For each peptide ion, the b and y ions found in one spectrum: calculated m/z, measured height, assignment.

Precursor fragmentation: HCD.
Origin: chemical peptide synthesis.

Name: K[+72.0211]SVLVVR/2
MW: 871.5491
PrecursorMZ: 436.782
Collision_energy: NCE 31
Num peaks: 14
175.119 32 y1
243.674 1 y4(2+)
274.187 22 y2
288.155 30 b2
293.208 1 y5(2+)
300.192 4 b5(2+)
373.256 33 y3
387.224 27 b3
486.340 62 y4
500.308 4 b4
585.408 92 y5
599.376 1 b5
672.440 100 y6
698.445 1 b6

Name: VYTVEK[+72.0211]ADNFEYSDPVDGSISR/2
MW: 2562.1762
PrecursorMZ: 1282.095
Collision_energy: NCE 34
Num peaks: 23
175.119 8 y1
262.151 6 y2
263.139 13 b2
364.187 14 b3
375.235 4 y3
462.267 4 y4
463.255 3 b4
519.289 59 y5
592.298 4 b5
634.315 12 y6
733.384 2 y7
792.414 3 b6
830.437 100 y8
945.464 8 y9
1032.496 14 y10
1195.559 14 y11
1239.589 3 b10
1324.602 13 y12
1471.670 7 y13
1585.713 8 y14
1700.740 7 y15
1771.777 8 y16
1971.893 3 y17

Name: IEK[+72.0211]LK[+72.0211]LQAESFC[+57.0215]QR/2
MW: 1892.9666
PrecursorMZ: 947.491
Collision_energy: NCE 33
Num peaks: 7
175.119 100 y1
243.134 5 b2
303.178 5 y2
443.250 52 b3
556.334 5 b4
756.450 9 b5
1338.647 4 y10

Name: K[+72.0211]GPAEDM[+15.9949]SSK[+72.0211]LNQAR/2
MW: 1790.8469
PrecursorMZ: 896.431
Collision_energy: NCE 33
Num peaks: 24
175.119 56 y1
246.156 24 y2
258.145 55 b2
355.198 48 b3
374.215 30 y3
426.235 27 b4
488.258 71 y4
488.265 71 y8(2+)
555.277 17 b5
601.342 59 y5
619.296 6 y10(2+)
670.304 9 b6
767.862 88 y13(2+)
796.373 100 y14(2+)
801.458 31 y6
888.490 45 y7
975.522 78 y8
1122.557 33 y9
1237.584 53 y10
1304.604 18 b11
1366.627 35 y11
1437.664 20 y12
1534.717 11 y13
1591.738 15 y14

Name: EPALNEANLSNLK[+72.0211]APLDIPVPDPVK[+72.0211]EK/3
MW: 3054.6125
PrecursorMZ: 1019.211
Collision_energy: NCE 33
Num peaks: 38
147.113 2 y1
227.103 1 b2
276.155 2 y2
298.140 1 b3
336.700 1 y5(2+)
394.213 1 y6(2+)
411.224 2 b4
442.740 9 y7(2+)
476.271 17 y3
492.274 1 y8(2+)
525.267 5 b5
540.800 1 y9(2+)
575.340 1 y4
654.309 3 b6
672.393 87 y5
725.346 5 b7
733.878 1 b13(2+)
759.924 2 y13(2+)
769.396 1 b14(2+)
787.420 3 y6
795.443 2 y14(2+)
839.389 9 b8
884.472 80 y7
952.473 9 b9
983.541 6 y8
1039.505 4 b10
1080.594 100 y9
1153.548 7 b11
1193.678 11 y10
1266.632 16 b12
1308.705 7 y11
1390.740 1 b25(2+)
1421.789 2 y12
1466.749 3 b13
1518.841 22 y13
1537.786 5 b14
1589.879 4 y14
1789.995 1 y15

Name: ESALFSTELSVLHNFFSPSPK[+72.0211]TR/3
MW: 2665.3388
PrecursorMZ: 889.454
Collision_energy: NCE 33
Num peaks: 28
175.119 31 y1
217.082 19 b2
276.167 8 y2
288.119 93 b3
379.214 6 y6(2+)
401.203 14 b4
548.271 9 b5
573.336 35 y4
660.367 16 y5
695.349 27 y11(2+)
751.891 12 y12(2+)
757.420 100 y6
844.452 100 y7
844.941 15 y14(2+)
901.483 28 y15(2+)
966.005 13 y16(2+)
991.521 59 y8
1016.529 23 y17(2+)
1060.045 80 y18(2+)
1133.579 55 y19(2+)
1138.589 56 y9
1190.121 12 y20(2+)
1225.639 6 y21(2+)
1252.632 93 y10
1389.691 92 y11
1502.775 38 y12
1601.844 10 y13
1688.875 14 y14

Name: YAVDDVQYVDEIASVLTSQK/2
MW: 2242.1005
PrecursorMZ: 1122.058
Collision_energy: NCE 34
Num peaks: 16
147.113 8 y1
235.108 25 b2
334.176 100 b3
362.203 14 y3
449.203 5 b4
463.251 13 y4
564.230 10 b5
576.335 16 y5
675.404 6 y6
762.436 9 y7
833.473 13 y8
946.557 6 y9
1053.489 13 b9
1190.626 15 y11
1289.695 7 y12
1452.758 8 y13

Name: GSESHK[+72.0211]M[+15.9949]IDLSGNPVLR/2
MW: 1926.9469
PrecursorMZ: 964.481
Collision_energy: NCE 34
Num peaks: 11
175.119 100 y1
484.324 29 y4
498.194 30 b5
655.389 21 y6
698.310 78 b6
742.421 41 y7
855.505 66 y8
970.532 74 y9
1083.616 36 y10
1230.651 29 y11
1430.767 32 y12

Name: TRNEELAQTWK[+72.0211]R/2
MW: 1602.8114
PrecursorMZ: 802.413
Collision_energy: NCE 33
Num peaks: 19
175.119 100 y1
258.156 16 b2
501.242 26 b4
561.314 19 y3
630.284 40 b5
662.362 17 y4
743.368 33 b6
751.889 27 y11(2+)
790.421 26 y5
814.405 24 b7
861.458 69 y6
942.464 41 b8
974.542 67 y7
1043.512 47 b9
1103.584 68 y8
1229.591 42 b10
1232.627 28 y9
1346.670 93 y10
1429.707 36 b11